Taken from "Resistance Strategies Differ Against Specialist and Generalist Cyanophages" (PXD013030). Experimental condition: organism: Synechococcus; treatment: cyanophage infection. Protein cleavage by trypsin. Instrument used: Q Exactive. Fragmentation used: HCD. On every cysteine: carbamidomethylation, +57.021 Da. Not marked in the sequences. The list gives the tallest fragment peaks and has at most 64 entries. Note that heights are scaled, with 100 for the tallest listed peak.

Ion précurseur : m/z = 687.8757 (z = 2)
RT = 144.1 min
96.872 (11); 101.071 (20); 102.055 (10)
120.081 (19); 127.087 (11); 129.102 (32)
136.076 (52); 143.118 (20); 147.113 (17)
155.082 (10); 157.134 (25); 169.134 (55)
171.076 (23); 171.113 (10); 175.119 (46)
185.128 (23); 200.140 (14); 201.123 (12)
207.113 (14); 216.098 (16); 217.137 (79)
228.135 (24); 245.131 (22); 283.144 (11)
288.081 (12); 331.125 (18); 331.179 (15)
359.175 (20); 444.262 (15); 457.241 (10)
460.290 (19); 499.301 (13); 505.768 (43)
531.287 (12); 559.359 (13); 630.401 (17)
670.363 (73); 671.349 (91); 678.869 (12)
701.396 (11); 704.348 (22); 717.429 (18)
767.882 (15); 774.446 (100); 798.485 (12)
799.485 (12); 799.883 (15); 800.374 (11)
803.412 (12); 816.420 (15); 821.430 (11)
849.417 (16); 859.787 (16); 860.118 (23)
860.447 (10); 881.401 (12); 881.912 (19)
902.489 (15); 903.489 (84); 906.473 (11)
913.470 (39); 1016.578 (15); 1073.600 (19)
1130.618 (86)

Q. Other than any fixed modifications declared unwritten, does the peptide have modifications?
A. No reportable modification.

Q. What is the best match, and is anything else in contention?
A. LMGGLEGSAVTAIR [almost certain, 99%]

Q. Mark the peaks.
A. y(1) (175.12), y(4) (460.29), y(5) (559.36), y(6) (630.40), y(7) (717.43), y(8) (774.45), y(9) (903.49), y(10) (1016.58), y(11) (1073.60), y(12) (1130.62), b(2) (245.13), b(4) (359.18), a(2) (217.14), a(4) (331.18), p-H2O^2 (678.87), int GSA (216.10), int GGL (228.14), imm(E) (102.06)